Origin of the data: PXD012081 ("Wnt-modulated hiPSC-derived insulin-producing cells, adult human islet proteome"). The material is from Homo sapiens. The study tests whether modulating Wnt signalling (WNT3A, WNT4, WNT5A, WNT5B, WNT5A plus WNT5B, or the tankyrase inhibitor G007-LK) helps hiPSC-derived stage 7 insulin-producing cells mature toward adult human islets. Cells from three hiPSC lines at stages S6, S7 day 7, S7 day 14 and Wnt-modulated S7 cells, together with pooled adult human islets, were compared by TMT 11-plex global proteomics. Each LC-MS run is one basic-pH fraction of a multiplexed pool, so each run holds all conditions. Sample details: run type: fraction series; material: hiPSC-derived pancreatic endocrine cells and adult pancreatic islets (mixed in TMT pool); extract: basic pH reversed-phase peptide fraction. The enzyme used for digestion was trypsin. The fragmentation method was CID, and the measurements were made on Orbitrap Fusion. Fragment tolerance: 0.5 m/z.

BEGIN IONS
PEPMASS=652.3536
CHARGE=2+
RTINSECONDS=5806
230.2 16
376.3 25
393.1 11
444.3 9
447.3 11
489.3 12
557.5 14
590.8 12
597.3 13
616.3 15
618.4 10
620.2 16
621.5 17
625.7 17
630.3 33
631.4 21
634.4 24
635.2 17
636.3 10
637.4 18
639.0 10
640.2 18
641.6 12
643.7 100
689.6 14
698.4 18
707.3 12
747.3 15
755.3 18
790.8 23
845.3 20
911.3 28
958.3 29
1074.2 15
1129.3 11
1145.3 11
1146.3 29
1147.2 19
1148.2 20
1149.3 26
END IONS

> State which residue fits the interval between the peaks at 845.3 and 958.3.
They sit 113.0 apart, and that matches leucine or isoleucine (L/I) (residue mass 113.1).

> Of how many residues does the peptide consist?
Number of residues: 9.

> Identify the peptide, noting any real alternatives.
(tmt)-YGFTFLGNR
Estimated probability: 99%

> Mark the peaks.
y4^2+ = 230.2, b1 = 393.1, b3 = 597.3, y6 = 707.3, b5 = 845.3, y8 = 911.3, b6 = 958.3, b8 = 1129.3

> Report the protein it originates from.
Phospholipid-transporting ATPase IG (ATP11C, Q8NB49), residues 511 to 519.

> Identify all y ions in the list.
y4, y6 and y8.

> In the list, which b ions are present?
b1, b3, b5, b6 and b8.